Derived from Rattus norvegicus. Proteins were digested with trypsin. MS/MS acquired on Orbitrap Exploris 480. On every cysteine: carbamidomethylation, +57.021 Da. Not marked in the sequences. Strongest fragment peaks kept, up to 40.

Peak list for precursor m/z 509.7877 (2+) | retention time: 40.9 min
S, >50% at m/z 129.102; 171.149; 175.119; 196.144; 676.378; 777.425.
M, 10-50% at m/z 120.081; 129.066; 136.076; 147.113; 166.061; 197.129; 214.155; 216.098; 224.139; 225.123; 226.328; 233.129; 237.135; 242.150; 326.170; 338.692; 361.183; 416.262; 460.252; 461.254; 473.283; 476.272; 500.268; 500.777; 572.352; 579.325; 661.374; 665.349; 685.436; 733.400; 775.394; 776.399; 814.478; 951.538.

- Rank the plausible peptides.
  QLTPYIQR (99%)

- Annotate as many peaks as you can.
  - 136.076: imm. Y
- 175.119: y1
- 214.155: a2
- 224.139: b2-H2O
- 225.123: b2-NH3
- 242.150: b2
- 326.170: b3-NH3
- 338.692: y5++
- 416.262: y3
- 579.325: y4
- 676.378: y5
- 777.425: y6
Apparently also in the isolation window: VVSQYHELVVQAR/3 at m/z 509.95, with y4 473.283, y5 572.352, y6 685.436, y7 814.478, y8 951.538